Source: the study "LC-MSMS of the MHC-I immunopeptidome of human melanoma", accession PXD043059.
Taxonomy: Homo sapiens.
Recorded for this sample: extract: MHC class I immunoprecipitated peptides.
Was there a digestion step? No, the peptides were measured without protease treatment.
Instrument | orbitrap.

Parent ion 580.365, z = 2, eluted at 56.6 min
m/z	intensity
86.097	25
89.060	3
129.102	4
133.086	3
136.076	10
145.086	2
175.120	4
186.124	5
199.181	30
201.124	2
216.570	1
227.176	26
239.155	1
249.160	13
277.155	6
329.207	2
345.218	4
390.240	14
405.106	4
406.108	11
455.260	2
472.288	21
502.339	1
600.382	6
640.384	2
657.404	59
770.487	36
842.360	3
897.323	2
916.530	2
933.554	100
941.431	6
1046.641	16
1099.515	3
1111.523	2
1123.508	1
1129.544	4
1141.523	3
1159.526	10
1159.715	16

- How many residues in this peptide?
  It contains 10 residues.

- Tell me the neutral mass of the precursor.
  Take the m/z, subtract 1.00728, multiply what remains by 2, and you get 1158.715 Da.

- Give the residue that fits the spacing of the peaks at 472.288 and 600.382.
  They sit 128.094 apart, and that matches lysine (K) (residue mass 128.095).

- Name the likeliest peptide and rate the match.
  IIYIGKPSLR, secure

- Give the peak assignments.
  175.120 y(1) +R, 472.288 y(4) +PSL, 600.382 y(5) +K, 657.404 y(6) +G, 329.207 y(6)(2+), 770.487 y(7) +I, 933.554 y(8) +Y, 1046.641 y(9) +I, 227.176 b(2) +II, 390.240 b(3) +Y, 455.260 y(4)-NH3, 640.384 y(6)-NH3, 916.530 y(8)-NH3, 199.181 a(2), 1159.715 p, 186.124 GK internal, 201.124 SL internal, 249.160 IY-CO internal, 277.155 IY internal, 86.097 Imm-L/I, 136.076 Imm-Y